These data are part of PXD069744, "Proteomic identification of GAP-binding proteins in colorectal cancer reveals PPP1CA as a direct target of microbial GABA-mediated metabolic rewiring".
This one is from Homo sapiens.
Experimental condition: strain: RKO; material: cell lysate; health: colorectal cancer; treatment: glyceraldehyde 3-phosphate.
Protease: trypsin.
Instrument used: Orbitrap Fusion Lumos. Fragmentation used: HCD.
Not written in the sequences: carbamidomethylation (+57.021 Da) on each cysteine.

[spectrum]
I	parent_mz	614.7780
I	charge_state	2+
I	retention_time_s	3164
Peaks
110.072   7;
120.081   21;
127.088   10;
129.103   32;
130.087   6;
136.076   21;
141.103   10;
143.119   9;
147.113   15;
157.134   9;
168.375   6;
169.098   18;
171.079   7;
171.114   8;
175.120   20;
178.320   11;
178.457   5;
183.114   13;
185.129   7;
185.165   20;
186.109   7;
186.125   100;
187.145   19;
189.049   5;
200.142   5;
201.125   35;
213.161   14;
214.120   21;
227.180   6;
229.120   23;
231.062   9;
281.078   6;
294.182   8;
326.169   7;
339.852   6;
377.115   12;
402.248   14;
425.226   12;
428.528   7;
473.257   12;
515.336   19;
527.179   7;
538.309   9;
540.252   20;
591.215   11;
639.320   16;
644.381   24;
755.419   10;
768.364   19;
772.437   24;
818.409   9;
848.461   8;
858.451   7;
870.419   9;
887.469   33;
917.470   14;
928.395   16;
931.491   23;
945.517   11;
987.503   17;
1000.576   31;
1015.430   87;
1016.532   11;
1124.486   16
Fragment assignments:
* 186.13 = a2
* 1015.43 = y8
* 129.10 = y1-H2O
* 214.12 = b2
* 120.08 = immonium F
* 540.25 = y4
* 768.36 = y6
* 928.40 = y7
* 639.32 = y5
* 147.11 = y1
* 377.12 = int. SCE
* 425.23 = y3
* 294.18 = y2
* 130.09 = y1-NH3
Proposed peptides: {"NVSCEVDMFK": "99%"}
Elemental formula: C51H81N13O18S2; Calculated mass: 1227.5264 Da; Share of listed intensity explained: 37%; Backbone bonds with an ion: 8 of 9; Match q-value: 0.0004; From protein: Polyribonucleotide nucleotidyltransferase 1, mitochondrial (PNPT1, Q8TCS8); Position in protein: 369-378; Measured neutral mass: 1227.541 Da